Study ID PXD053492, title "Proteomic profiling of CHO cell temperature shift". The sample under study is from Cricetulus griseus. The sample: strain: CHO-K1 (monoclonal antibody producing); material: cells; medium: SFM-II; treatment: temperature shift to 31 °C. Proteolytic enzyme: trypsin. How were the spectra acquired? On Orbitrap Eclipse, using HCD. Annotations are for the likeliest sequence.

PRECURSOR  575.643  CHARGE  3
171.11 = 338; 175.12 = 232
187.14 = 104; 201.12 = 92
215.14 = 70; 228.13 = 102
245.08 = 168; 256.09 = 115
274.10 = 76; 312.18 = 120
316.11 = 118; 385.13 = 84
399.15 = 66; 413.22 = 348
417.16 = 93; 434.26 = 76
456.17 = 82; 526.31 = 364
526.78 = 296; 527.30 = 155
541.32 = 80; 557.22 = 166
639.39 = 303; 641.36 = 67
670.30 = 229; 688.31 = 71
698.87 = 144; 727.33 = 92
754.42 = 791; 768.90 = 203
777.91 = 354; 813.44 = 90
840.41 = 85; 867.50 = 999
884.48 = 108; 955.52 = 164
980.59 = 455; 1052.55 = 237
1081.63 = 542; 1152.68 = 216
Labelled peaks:
175.12 → y1
312.18 → y2
413.22 → y3
526.31 → y4
639.39 → y5
754.42 → y6
867.50 → y7
434.26 → y7++
980.59 → y8
1081.63 → y9
541.32 → y9++
1152.68 → y10
641.36 → y11++
698.87 → y12++
777.91 → y14++
171.11 → b2
228.13 → b3
768.90 → y14-H2O++
727.33 → b8-H2O
840.41 → b9-H2O
187.14 → int. TI-CO
215.14 → int. TI
245.08 → int. DE
256.09 → int. GTD-H2O
274.10 → int. GTD
316.11 → int. DEA
417.16 → int. TDEA
Likeliest peptide: GIGTDEATIIDIITHR
Estimated confidence: confident
Alternatives: nothing close
Mods: none
Matched intensity: 78%
Cleavages seen: 14 of 15
Observed mass: 1723.907 Da